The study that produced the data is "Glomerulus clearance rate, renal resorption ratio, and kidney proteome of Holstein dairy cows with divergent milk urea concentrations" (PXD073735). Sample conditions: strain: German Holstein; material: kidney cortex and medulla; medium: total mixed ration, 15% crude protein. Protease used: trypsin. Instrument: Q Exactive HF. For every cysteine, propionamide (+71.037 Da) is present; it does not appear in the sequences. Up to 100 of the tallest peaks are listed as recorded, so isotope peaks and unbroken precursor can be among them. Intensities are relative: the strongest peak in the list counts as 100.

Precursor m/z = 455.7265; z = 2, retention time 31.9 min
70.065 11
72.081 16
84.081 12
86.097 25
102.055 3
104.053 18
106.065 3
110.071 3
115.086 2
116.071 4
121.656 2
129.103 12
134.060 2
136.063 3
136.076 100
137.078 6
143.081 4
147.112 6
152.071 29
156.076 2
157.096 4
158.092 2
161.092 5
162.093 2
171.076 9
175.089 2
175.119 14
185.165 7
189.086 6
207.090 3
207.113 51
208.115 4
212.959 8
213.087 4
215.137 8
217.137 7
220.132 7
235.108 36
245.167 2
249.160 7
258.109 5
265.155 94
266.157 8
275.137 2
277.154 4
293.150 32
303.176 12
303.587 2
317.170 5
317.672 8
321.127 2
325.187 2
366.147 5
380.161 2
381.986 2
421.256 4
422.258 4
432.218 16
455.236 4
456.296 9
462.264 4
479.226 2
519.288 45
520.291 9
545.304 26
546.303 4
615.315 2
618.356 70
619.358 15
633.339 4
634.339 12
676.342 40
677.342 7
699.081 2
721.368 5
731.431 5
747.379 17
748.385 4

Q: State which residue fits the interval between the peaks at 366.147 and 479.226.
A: A residue mass of 113.084, that of leucine or isoleucine (L/I), matches the observed gap of 113.079.

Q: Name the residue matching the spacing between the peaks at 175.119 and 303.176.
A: Here the gap is 128.057, a match for glutamine (Q) with its residue mass of 128.059.

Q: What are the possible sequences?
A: YAMLEQR
Probability: 0.99

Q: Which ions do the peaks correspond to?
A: immonium L/I = 86.097, immonium E = 102.055, immonium M = 104.053, immonium Y = 136.076, immonium Y iso1 = 137.078, y1-NH3 = 158.092, y1 = 175.119, a2 = 207.113, a2 iso1 = 208.115, b2 = 235.108, int(EQ) = 258.109, y2 = 303.176, b3 = 366.147, y3 = 432.218, b4 = 479.226, y4 = 545.304, y4 iso1 = 546.303, y5 = 676.342, y5 iso1 = 677.342, y6 = 747.379, y6 iso1 = 748.385

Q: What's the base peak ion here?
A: Identity of m/z 136.076: immonium Y - the immonium ion of tyrosine.